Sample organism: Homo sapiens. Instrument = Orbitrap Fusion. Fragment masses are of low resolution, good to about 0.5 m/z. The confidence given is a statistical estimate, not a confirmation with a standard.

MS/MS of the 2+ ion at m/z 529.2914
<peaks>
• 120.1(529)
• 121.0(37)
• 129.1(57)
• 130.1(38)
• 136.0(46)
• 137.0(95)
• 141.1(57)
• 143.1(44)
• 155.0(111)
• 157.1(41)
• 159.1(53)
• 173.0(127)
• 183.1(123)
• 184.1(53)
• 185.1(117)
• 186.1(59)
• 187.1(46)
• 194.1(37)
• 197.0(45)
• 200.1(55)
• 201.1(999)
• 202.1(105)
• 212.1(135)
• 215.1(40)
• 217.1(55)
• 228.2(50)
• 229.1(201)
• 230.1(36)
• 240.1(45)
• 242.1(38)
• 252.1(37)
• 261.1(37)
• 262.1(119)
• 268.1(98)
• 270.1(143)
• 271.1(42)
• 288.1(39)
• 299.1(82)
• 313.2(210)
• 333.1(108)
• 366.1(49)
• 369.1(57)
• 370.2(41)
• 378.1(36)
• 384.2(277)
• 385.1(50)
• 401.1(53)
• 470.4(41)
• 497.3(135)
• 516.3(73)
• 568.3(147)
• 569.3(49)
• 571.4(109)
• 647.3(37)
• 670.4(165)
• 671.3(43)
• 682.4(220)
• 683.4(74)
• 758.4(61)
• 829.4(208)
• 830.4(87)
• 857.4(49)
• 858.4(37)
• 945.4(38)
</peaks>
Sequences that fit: {"DLFNAIATGK[Label:13C(6)15N(2)]": 0.99}
Precursor mass error: -1.2 ppm
Matched intensity: 54%
Bond coverage: 8 of 9
Protein: Catalase (CAT, P04040)
Location: 264-273
Taxon: Homo sapiens
Measured neutral mass: 1056.568 Da
Order not fixed by the main ion series: D1-L2
Annotated peaks:
  155.0 y1
  212.1 y2
  313.2 y3
  384.2 y4
  497.3 y5
  568.3 y6
  682.4 y7
  229.1 b2
  137.0 y1-H2O
  194.1 y2-H2O
  366.1 y4-H2O
  201.1 a2
  829.4 y8 or b8-NH3
  120.1 F immonium
  385.1 y4 isotope
  569.3 y6 isotope
  683.4 y7 isotope